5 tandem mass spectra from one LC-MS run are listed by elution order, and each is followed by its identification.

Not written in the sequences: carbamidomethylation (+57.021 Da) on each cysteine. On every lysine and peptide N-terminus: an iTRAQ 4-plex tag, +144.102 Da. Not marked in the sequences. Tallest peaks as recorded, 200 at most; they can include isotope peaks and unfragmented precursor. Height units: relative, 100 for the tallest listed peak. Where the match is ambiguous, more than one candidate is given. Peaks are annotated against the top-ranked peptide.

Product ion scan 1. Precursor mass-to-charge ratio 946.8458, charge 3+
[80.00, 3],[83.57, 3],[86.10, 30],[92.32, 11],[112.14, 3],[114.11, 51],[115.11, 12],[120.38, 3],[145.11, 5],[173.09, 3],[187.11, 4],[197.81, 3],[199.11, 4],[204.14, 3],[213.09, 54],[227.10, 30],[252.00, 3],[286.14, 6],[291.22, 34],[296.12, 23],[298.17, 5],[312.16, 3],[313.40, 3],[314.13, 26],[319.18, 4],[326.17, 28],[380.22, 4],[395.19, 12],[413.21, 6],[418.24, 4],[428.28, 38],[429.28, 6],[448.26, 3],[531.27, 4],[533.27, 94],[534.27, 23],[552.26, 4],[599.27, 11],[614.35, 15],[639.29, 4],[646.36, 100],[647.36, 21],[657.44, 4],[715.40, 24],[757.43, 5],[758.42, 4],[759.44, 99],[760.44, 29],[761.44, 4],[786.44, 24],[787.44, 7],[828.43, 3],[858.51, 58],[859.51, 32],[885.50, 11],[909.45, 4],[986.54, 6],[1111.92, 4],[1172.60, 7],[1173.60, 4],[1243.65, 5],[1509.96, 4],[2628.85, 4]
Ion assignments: 86.10 = imm L/I, 114.11 = reporter ion, 115.11 = reporter ion, 173.09 = internal AT, 187.11 = internal SV, 199.11 = internal PE-CO, 213.09 = internal PD, 227.10 = internal PE, 286.14 = internal VAD, 291.22 = y(1), 296.12 = internal PES-H2O, 312.16 = internal VPD, 314.13 = internal PES, 319.18 = b(2), 326.17 = internal PDL, 413.21 = internal PESV, 418.24 = b(3), 428.28 = y(2), 429.28 = y(2) M+1, 533.27 = b(4), 534.27 = b(4) M+1, 599.27 = internal PESVAD, 614.35 = y(3), 646.36 = b(5), 647.36 = b(5) M+1, 715.40 = y(4), 759.44 = b(6), 760.44 = b(6) M+1, 761.44 = b(6) M+2, 786.44 = y(5), 787.44 = y(5) M+1, 828.43 = y(14)++, 858.51 = b(7), 859.51 = b(7) M+1, 885.50 = y(6), 986.54 = y(7), 1172.60 = y(9), 1173.60 = y(9) M+1, 1243.65 = y(10)
Candidates, best first: {"SSVDILVPDLPESVADATVATWHK": "high, 99%"}

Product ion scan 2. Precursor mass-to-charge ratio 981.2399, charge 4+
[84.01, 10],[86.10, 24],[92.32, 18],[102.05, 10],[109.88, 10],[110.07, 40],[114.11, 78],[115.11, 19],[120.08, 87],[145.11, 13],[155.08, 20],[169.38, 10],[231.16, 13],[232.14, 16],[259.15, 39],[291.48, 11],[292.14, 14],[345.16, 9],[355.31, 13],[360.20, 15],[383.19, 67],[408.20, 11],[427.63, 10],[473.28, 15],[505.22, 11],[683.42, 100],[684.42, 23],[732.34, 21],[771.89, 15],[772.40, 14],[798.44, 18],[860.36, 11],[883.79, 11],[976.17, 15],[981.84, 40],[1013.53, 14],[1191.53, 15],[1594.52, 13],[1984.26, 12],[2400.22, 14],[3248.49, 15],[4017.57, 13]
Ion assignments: 86.10 = imm L/I, 102.05 = imm E, 110.07 = imm H, 114.11 = reporter ion, 115.11 = reporter ion, 120.08 = imm F, 155.08 = internal PG, 231.16 = a(1), 232.14 = y(2), 259.15 = b(1), 292.14 = internal HPG, 360.20 = y(3), 383.19 = internal PGLD, 473.28 = y(4), 683.42 = y(6), 684.42 = y(6) M+1, 732.34 = b(5), 771.89 = y(14)++, 772.40 = y(14)++ M+1, 798.44 = y(7), 1013.53 = y(9)
Candidates, best first: {"NPDNFFAENEQAAFHPGHIVPGLDFTNDPLLQGR": "fairly high, 90%"}

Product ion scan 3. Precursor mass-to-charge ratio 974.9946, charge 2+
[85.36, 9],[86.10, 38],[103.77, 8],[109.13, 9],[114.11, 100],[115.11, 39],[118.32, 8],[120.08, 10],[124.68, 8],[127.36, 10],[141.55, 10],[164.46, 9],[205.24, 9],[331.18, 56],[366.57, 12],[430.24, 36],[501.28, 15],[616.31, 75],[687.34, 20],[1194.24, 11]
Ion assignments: 86.10 = imm L/I, 114.11 = reporter ion, 115.11 = reporter ion, 331.18 = b(2), 430.24 = b(3), 501.28 = b(4), 616.31 = b(5), 687.34 = b(6)
Candidates, best first: {"GEVADAVSGMLTELQER": "fairly high, 90%"}

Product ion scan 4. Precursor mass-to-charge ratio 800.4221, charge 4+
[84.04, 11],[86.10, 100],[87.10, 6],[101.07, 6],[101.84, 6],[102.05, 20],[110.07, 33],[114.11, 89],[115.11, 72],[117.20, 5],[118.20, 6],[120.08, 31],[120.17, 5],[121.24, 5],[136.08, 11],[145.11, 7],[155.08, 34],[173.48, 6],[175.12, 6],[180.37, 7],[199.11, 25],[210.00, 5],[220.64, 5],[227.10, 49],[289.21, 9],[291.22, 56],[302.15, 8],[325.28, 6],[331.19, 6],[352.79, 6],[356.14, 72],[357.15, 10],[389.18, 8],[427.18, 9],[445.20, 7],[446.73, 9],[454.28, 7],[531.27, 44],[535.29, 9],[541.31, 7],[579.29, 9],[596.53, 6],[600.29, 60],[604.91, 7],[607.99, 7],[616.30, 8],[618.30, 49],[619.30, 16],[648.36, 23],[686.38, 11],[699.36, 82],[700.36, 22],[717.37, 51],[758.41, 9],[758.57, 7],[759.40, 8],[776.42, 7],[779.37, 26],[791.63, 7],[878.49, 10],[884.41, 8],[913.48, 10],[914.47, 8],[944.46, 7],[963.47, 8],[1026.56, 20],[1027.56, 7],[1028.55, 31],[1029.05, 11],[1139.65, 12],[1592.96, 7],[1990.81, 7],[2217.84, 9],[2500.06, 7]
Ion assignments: 84.04 = imm E-H2O, 86.10 = imm L/I, 87.10 = imm L/I M+1, 101.07 = imm Q, 102.05 = imm E, 110.07 = imm H, 114.11 = reporter ion, 115.11 = reporter ion, 120.08 = imm F, 155.08 = internal PG, 199.11 = internal PE-CO, 227.10 = internal PE, 291.22 = y(1), 302.15 = internal PGF, 331.19 = b(1), 356.14 = internal PEE, 357.15 = internal PEE M+1, 389.18 = internal PGFS, 427.18 = internal PEEA, 531.27 = b(3), 535.29 = y(3), 600.29 = b(4)-H2O, 618.30 = b(4), 619.30 = b(4) M+1, 648.36 = y(4), 699.36 = b(5)-H2O, 700.36 = b(5)-H2O M+1, 717.37 = b(5), 758.41 = y(5)-H2O, 759.40 = y(5)-NH3, 776.42 = y(5), 913.48 = y(6), 1026.56 = y(7), 1027.56 = y(7) M+1, 1028.55 = y(17)++, 1029.05 = y(17)++ M+1, 1139.65 = y(8)
Candidates, best first: {"WAESVPEEAPGFSNTSLIILHQLEDK": "fairly high, 90%"}

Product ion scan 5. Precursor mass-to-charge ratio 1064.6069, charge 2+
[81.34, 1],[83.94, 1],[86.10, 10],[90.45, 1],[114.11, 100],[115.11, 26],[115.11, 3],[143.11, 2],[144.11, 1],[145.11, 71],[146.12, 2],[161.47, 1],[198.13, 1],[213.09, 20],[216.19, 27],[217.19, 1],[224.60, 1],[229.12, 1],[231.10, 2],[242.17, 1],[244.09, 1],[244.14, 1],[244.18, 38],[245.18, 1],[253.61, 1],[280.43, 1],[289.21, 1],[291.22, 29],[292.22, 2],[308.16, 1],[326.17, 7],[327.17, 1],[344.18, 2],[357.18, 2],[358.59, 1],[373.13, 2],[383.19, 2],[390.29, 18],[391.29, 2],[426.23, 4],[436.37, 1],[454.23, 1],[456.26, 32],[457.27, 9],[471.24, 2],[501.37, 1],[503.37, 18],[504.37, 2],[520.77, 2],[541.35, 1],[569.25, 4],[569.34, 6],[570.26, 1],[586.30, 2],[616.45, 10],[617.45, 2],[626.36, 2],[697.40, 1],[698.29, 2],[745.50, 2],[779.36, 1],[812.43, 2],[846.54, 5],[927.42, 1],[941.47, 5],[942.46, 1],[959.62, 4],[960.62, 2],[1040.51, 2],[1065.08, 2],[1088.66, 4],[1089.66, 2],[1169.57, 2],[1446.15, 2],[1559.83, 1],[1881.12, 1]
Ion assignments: 86.10 = imm L/I, 114.11 = reporter ion, 115.11 = reporter ion, 115.11 = reporter ion, 213.09 = internal PD, 216.19 = a(1), 217.19 = a(1) M+1, 229.12 = internal DI, 231.10 = internal TE, 244.09 = internal GAD, 244.18 = b(1), 245.18 = b(1) M+1, 291.22 = y(1), 326.17 = internal PDI, 327.17 = internal PDI M+1, 344.18 = internal EIT, 357.18 = internal DIGA, 373.13 = internal GADE, 383.19 = internal PDIG, 390.29 = y(2), 391.29 = y(2) M+1, 454.23 = internal PDIGA, 456.26 = b(3), 457.27 = internal ITEI, 503.37 = y(3), 504.37 = y(3) M+1, 569.34 = b(4), 616.45 = y(4), 617.45 = y(4) M+1, 626.36 = b(5), 697.40 = b(6), 745.50 = y(5), 812.43 = b(7), 846.54 = y(6), 941.47 = b(8), 942.46 = b(8) M+1, 959.62 = y(7), 960.62 = y(7) M+1, 1088.66 = y(8), 1089.66 = y(8) M+1, 1169.57 = b(10)
Candidates, best first: {"VPDIGADEVEITEILVK": "high, 99%"}

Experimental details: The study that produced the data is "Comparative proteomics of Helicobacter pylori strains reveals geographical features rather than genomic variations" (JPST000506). Sample conditions: organism: Helicobacter pylori. The digest was prepared with trypsin.